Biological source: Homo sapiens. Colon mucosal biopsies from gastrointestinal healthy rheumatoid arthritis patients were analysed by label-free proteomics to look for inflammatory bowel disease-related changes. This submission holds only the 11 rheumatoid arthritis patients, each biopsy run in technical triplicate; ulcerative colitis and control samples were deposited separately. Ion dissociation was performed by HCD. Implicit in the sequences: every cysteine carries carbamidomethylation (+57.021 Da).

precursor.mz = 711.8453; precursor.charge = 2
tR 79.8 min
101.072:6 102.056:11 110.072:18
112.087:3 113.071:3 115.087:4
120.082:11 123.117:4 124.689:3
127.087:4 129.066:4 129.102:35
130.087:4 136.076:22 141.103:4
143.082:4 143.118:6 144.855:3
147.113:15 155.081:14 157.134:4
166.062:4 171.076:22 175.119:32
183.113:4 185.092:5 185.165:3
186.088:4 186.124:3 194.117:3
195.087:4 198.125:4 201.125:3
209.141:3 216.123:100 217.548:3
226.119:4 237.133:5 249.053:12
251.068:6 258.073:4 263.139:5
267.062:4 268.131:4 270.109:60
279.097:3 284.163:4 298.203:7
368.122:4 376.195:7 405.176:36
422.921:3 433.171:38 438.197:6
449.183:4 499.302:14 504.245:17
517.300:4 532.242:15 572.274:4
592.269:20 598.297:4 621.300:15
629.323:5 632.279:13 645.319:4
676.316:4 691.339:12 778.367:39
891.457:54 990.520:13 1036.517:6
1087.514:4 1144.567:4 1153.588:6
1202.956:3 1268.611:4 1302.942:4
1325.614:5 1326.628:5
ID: PGDYVLSVSENSR
Reliability: 0.99
Elemental formula: C60H95N17O23
Calculated monoisotopic mass: 1421.6787 Da
Mass error: -1.8 ppm
Matched intensity: 48%
Backbone bonds with an ion: 10 of 12
Observed mass: 1421.676 Da
Peak identities: 175.119 -> y1; 376.195 -> y3; 592.269 -> y5; 691.339 -> y6; 778.367 -> y7; 891.457 -> y8; 990.520 -> y9; 1153.588 -> y10; 1268.611 -> y11; 1325.614 -> y12; 155.081 -> b2; 270.109 -> b3; 433.171 -> b4; 532.242 -> b5; 645.319 -> b6; 127.087 -> a2; 405.176 -> a4; 504.245 -> a5; 102.056 -> imm(E); 112.087 -> imm(R-NH3); 136.076 -> imm(Y); 1326.628 -> y12 isotope